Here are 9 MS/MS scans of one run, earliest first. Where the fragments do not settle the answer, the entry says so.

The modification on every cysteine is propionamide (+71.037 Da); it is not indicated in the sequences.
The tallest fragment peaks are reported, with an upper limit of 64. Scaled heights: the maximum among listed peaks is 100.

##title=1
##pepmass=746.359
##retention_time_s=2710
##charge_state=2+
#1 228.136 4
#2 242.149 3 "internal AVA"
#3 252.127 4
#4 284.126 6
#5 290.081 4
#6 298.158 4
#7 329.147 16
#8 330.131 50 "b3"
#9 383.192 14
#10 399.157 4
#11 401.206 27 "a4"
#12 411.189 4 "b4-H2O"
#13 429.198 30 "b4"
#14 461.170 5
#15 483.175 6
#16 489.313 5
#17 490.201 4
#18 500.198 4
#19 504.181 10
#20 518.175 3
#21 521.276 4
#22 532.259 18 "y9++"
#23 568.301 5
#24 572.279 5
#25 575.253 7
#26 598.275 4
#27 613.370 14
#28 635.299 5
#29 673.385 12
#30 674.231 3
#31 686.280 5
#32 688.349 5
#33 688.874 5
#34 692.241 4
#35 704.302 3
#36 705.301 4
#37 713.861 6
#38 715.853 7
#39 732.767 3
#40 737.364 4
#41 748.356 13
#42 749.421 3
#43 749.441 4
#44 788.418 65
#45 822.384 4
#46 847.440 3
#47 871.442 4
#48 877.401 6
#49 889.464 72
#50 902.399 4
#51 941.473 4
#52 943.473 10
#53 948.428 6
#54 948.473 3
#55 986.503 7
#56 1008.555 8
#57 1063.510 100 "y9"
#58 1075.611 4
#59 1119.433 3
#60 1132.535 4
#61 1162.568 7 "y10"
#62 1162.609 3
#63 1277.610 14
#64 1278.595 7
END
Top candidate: EEAVALLSNDECK
Assignment confidence: speculative, 30%
Runners-up: none

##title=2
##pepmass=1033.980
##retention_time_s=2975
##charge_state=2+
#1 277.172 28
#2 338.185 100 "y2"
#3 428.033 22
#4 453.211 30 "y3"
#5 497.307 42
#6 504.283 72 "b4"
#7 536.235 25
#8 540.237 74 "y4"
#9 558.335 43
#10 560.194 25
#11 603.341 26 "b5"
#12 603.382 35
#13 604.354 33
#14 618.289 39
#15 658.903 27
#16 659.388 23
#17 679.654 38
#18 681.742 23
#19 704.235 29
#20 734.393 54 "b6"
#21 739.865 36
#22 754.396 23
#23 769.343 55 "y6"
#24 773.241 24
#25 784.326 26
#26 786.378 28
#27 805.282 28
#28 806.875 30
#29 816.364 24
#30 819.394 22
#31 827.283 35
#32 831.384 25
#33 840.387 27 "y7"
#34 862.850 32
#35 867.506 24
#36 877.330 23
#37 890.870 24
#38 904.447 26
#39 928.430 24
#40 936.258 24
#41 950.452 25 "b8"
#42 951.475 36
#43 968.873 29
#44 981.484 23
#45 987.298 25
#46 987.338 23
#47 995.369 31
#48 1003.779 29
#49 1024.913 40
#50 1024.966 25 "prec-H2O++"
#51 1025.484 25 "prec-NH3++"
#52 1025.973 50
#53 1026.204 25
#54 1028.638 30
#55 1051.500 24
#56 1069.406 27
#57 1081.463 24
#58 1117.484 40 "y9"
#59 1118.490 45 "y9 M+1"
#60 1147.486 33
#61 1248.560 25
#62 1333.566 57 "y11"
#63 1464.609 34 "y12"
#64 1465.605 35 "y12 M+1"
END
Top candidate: KFVEVMSEYNATQSDYR
Assignment confidence: firm, 99%
Runners-up: none
Chemical formula: C90H135N23O31S
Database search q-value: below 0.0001

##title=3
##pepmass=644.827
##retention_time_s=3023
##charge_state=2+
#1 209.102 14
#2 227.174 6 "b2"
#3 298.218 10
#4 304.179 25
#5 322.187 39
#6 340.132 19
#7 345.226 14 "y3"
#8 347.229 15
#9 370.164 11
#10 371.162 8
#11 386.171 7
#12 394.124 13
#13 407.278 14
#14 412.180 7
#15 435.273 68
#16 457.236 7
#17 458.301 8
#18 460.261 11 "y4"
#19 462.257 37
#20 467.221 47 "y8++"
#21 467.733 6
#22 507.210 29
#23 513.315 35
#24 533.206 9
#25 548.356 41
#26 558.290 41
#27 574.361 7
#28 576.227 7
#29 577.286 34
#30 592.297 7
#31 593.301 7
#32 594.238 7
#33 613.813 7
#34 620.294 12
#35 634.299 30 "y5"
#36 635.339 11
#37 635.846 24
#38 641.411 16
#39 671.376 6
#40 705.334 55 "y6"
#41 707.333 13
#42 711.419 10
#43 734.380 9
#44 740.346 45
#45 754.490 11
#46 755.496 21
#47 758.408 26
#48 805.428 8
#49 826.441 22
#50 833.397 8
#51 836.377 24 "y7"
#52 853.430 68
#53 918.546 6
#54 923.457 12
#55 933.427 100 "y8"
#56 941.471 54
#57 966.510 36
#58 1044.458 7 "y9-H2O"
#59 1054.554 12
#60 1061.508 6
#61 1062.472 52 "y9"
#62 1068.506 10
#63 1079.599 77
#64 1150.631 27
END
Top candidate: IIEPMACDGLR
Assignment confidence: firm, 99%
Runners-up: none
Chemical formula: C54H93N15O17S2
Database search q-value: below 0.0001
Another precursor seems to contribute: HALIIYDDLSK [z=2] - b2 209.102, b3 322.187, y3 347.229, b4 435.273, y4 462.257, b5 548.356, y5 577.286, b6 711.419, y6 740.346, b7 826.441, y7 853.430, b8 941.471, y8 966.510, b9 1054.554, y9 1079.599, y10 1150.631

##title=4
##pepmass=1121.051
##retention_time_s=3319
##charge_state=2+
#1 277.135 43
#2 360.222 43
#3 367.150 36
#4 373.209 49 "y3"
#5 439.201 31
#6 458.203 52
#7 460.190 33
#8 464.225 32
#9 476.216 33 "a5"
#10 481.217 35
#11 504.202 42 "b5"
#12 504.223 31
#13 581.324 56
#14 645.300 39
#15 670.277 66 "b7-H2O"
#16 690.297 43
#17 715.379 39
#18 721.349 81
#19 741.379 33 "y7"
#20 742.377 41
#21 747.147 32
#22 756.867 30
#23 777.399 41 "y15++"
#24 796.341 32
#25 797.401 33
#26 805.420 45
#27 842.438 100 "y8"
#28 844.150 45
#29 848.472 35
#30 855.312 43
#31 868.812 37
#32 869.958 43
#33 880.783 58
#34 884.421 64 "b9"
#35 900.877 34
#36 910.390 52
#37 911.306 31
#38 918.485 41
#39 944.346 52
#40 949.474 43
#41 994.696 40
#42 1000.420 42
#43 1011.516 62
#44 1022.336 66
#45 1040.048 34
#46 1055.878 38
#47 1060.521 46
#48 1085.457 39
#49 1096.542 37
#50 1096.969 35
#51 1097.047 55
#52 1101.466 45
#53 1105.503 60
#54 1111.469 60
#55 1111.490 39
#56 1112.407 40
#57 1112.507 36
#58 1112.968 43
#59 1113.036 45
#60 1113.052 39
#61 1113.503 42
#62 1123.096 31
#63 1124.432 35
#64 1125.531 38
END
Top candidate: YGPGEPSPVSETVVTPEAAPEK
Assignment confidence: good, 90%
Runners-up: none
Chemical formula: C99H153N23O36
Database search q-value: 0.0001

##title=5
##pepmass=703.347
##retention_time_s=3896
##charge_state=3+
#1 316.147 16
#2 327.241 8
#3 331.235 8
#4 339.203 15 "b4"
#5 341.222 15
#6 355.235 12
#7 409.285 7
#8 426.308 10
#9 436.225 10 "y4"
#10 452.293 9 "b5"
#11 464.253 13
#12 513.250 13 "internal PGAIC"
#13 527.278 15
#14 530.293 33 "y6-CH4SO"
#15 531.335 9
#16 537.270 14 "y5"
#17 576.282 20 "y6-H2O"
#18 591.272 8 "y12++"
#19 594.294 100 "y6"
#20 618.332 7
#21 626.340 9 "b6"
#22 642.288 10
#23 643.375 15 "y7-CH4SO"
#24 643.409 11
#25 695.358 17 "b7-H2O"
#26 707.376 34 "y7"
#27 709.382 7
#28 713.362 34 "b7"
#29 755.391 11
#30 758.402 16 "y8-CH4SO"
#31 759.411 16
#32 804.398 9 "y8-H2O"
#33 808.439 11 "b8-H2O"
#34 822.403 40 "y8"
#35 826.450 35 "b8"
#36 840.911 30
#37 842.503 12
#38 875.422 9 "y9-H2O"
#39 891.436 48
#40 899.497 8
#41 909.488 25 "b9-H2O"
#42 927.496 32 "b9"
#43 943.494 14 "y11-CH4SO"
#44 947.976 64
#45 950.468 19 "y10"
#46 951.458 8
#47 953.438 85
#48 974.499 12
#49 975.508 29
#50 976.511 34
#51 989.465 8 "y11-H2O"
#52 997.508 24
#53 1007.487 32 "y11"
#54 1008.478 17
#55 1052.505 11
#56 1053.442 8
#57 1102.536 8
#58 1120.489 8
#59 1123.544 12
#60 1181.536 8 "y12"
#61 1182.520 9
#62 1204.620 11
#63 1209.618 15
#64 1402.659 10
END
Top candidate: LPGAICSLTCGGADIGTAM[Oxidation]AK
Assignment confidence: firm, 99%
Runners-up: none
Chemical formula: C87H150N24O30S3
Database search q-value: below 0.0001

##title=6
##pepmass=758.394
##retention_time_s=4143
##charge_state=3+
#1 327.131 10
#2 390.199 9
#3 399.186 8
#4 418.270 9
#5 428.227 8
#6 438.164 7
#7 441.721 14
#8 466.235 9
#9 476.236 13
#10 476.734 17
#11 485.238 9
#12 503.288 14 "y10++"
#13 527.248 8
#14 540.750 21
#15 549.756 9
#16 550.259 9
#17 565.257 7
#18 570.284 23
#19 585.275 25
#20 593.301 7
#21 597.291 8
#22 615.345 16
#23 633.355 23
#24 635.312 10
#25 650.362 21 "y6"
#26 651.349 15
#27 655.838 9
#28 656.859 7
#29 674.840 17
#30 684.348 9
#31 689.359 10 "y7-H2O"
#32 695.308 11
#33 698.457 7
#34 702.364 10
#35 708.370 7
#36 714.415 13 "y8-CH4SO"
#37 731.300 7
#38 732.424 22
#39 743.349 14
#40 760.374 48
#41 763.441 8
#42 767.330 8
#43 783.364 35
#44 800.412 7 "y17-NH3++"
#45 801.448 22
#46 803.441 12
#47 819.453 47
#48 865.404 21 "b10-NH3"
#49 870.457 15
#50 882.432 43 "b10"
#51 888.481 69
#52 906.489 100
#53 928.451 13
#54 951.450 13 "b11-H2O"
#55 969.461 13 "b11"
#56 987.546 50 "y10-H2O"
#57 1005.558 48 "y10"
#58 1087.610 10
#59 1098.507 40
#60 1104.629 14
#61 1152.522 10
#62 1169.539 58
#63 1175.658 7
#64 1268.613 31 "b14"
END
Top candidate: QVPGGAFPGASAMPRAAGM[Oxidation]VGLSK
Assignment confidence: tentative, 40%
Runners-up: GSDSRRPVSRGSGVNAAGDGTIR selected as M+1 - speculative, 15%; QVPGGAFPGASAM[Oxidation]PRAAGMVGLSK - speculative, 5%

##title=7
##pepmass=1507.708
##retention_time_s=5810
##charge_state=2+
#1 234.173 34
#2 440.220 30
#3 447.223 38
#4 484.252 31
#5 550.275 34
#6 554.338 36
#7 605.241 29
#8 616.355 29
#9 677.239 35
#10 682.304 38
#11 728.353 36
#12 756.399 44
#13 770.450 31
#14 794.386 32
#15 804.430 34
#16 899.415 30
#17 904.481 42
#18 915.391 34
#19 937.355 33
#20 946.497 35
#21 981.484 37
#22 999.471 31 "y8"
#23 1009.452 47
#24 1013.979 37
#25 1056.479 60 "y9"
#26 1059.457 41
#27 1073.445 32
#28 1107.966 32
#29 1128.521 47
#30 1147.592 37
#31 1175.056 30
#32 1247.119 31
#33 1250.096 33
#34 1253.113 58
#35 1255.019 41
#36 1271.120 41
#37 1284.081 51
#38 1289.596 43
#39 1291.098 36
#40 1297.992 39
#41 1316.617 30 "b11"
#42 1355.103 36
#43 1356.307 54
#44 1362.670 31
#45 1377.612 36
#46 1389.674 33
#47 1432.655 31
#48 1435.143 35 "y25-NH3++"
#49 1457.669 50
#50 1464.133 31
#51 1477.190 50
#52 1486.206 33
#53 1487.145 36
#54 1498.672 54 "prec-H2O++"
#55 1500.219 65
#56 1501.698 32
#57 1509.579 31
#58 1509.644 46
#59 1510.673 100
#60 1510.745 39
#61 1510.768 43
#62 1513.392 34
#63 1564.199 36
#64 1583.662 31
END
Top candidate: QVEVDAQQCMLEILDTAGTEQFTAM[Oxidation]R
Assignment confidence: tentative, 60%
Runners-up: none

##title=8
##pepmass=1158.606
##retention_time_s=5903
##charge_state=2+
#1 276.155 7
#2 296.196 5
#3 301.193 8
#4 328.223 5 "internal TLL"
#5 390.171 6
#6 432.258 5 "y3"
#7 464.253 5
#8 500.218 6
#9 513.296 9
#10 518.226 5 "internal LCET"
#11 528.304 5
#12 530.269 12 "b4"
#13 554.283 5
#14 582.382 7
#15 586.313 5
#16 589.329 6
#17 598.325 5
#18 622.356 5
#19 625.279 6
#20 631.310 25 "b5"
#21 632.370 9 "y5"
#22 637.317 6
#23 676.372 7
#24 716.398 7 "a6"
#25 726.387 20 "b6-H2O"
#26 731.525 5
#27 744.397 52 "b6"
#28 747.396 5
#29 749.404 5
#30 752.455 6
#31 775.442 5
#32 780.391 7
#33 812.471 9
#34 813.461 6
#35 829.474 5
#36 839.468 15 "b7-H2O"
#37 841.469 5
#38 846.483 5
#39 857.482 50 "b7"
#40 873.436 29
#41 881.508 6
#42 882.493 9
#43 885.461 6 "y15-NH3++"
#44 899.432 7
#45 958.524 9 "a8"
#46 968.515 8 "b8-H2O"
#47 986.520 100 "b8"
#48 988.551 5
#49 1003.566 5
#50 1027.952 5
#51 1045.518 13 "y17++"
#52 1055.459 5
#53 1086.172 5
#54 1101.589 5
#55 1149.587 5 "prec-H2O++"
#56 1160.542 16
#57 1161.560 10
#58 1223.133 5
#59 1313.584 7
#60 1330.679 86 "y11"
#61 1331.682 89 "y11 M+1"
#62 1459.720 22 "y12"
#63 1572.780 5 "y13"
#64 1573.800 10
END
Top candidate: LLCETLLEPGCQLESLWVK
Assignment confidence: good, 90%
Runners-up: none
Chemical formula: C104H170N24O31S2
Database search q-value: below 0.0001

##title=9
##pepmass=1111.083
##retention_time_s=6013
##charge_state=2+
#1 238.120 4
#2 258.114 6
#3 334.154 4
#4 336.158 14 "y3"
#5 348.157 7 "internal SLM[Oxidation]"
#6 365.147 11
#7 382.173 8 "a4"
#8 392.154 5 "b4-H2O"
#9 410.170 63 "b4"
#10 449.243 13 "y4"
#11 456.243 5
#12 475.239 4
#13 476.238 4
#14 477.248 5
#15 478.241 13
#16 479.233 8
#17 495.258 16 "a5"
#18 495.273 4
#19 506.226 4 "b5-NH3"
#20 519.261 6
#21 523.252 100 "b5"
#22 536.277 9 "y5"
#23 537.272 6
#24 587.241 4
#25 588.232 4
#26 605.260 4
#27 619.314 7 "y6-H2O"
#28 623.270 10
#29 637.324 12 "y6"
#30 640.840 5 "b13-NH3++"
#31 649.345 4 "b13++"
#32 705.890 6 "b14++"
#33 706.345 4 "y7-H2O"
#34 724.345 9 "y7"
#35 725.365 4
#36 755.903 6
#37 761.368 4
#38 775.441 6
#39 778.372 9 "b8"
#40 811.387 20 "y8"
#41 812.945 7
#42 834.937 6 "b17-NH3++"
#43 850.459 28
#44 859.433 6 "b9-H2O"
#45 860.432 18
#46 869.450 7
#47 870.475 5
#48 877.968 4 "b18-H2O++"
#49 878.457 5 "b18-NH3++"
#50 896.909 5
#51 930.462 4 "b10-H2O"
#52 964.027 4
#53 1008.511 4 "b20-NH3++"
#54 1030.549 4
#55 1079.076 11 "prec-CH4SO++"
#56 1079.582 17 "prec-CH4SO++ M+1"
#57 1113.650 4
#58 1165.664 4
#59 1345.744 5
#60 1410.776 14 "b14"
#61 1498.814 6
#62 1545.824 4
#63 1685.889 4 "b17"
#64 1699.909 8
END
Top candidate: [Gln->pyro-Glu]-QPSNLPGTVAVHILSSTSLM[Oxidation]AV
Assignment confidence: good, 90%
Runners-up: none
Chemical formula: C97H161N25O32S
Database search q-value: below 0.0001

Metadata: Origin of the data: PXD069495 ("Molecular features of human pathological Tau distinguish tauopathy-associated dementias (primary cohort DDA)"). Sample origin: Homo sapiens. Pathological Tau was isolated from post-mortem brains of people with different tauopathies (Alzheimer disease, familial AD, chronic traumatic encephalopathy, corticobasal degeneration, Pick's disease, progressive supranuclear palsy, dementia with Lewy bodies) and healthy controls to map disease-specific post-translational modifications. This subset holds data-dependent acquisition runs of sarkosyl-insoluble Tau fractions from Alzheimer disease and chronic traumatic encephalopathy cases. Sample conditions: material: cerebral cortex; clinical group: chronic traumatic encephalopathy; extract: sarkosyl-insoluble fraction. Protease used: trypsin. The peptides were measured on timsTOF Pro.